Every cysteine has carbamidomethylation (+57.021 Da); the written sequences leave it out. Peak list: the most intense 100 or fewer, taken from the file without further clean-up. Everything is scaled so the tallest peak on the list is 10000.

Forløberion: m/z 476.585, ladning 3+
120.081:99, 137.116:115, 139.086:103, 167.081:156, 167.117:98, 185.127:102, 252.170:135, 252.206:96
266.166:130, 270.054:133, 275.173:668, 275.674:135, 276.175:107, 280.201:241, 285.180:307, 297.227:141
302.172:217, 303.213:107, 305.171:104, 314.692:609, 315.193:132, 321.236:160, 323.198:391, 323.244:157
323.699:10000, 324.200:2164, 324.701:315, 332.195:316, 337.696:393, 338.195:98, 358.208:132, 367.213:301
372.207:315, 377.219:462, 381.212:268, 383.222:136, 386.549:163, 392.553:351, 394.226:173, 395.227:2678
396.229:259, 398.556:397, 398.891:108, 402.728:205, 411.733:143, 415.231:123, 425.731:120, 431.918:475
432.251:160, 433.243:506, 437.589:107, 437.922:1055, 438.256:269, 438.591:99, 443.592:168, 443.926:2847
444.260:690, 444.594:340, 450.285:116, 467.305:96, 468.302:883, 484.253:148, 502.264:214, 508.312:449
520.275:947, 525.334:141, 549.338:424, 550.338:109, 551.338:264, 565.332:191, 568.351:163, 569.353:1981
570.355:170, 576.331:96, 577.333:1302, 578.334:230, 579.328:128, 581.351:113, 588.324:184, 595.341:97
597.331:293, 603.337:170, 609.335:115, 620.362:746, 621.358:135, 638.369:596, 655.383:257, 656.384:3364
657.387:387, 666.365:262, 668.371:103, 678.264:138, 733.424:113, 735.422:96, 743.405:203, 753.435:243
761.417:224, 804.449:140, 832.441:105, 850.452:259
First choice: R[Label:13C(6)15N(4)]IDIS[Phospho]PSTFR[Label:13C(6)15N(4)]K[Label:13C(6)15N(2)]
Confidence in the match: 99%
Formula: C40[13C]18H99N8[15N]10O20P
Monoisotopic mass: 1426.7328 Da
Bonds covered: 8 of 10
Organism: Homo sapiens
Order not shown by the fragments: R1-I2, R10-K11
Annotated peaks:
120.08: Imm-F
137.12: y1-H2O
252.21: a2
280.20: b2
285.18: y4++
321.24: y2
337.70: b6-H3PO4++
338.20: b6-H3PO4++ 13C
377.22: y6++
381.21: b7-H3PO4++
395.23: b3
396.23: b3 13C
411.73: y7-H3PO4++
415.23: TFR[Label:13C(6)15N(4)] internal
443.93: prec-H3PO4+++
444.26: prec-H3PO4+++ 13C
444.59: prec-H3PO4+++ 13C2
468.30: y3
502.26: STFR[Label:13C(6)15N(4)] internal
508.31: b4
551.34: y4-H2O
569.35: y4
570.36: y4 13C
577.33: b5-H3PO4
578.33: b5-H3PO4 13C
579.33: b5-H3PO4 13C2
588.32: b10-H3PO4++
638.37: y5-H2O
656.38: y5
657.39: y5 13C
735.42: y6-H2O
753.44: y6
761.42: b7-H3PO4

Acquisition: The sample is from Homo sapiens. The peptides were measured on Orbitrap Fusion.